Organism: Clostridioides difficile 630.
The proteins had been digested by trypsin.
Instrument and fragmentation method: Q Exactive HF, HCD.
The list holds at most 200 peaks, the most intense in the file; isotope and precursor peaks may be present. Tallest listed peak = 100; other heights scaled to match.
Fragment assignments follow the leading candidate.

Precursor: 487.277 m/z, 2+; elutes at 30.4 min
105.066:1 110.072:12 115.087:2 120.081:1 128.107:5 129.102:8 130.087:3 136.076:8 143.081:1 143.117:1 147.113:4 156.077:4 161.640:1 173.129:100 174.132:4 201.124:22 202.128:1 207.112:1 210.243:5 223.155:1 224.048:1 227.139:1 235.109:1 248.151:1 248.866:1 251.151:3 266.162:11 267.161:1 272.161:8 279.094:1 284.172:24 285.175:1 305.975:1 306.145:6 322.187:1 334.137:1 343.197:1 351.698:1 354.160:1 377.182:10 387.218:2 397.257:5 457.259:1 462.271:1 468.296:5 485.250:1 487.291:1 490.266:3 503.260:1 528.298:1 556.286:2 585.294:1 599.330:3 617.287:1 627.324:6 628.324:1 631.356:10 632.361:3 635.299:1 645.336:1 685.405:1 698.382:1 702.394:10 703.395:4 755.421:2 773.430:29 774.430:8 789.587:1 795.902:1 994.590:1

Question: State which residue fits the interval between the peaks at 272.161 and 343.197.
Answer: The interval measures 71.036 and matches alanine (A), residue mass 71.037.

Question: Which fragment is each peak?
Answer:
147.113,y1
284.172,y2
397.257,y3
468.296,y4
631.356,y5
702.394,y6
351.698,y6^2
773.430,y7
387.218,y7^2
201.124,b2
272.161,b3
343.197,b4
129.102,y1-H2O
130.087,y1-NH3
266.162,y2-H2O
173.129,a2
115.087,int AA-CO
143.081,int AA
207.112,int AY-CO
223.155,int IH-CO
235.109,int AY
251.151,int IH
306.145,int AAY
322.187,int AIH
377.182,int AAYA
485.250,int YAIH
110.072,immonium H
136.076,immonium Y
174.132,a2 iso1
202.128,b2 iso1
285.175,y2 iso1
632.361,y5 iso1
703.395,y6 iso1
774.430,y7 iso1

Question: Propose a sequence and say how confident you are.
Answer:
1. SIAAYAIHK	near certain, 99%

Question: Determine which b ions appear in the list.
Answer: b2, b3 and b4.